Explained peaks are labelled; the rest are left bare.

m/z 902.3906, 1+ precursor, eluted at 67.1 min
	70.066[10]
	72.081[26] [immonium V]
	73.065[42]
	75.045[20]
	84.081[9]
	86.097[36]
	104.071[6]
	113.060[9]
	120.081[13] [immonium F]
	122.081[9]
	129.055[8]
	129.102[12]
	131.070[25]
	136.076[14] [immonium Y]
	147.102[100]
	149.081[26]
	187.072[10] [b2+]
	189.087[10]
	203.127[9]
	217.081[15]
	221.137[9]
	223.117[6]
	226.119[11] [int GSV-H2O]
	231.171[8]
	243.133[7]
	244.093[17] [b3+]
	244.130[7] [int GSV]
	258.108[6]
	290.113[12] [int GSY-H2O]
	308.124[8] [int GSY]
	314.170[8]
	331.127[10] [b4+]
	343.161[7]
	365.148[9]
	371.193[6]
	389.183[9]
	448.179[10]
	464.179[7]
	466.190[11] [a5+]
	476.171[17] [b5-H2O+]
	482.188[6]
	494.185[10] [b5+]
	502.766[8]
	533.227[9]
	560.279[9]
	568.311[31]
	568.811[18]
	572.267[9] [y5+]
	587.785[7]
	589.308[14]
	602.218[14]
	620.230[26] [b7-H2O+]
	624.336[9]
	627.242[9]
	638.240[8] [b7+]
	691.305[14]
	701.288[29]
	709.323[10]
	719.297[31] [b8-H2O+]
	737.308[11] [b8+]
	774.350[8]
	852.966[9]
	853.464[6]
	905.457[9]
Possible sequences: {"GEGSYGSVF": 0.99}
Mods: none | Formula: C40H55N9O15 | Theoretical neutral mass: 901.3818 Da | Mass error: +1.7 ppm | Explained intensity: 28% | Backbone bonds with an ion: 6 of 8 | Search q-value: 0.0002 | Protein match: Serine/threonine-protein kinase 3 (STK3, Q13188) | Protein positions: 34-42 | Taxon: Homo sapiens | Residues whose order the peaks leave open: G1-E2, G6-S7

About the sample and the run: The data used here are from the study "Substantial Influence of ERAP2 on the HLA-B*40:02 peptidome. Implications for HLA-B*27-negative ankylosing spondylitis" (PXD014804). In terms of species, the sample is from Homo sapiens. Experimental condition: strain: HMy2.C1R transfected with HLA-B*40:02; material: B lymphoblastoid cells; extract: HLA class I-bound peptides (W6/32 immunoaffinity, acid elution). No enzymatic digestion preceded the measurement of these peptides. Fragment spectra were generated by HCD and measured on Q Exactive.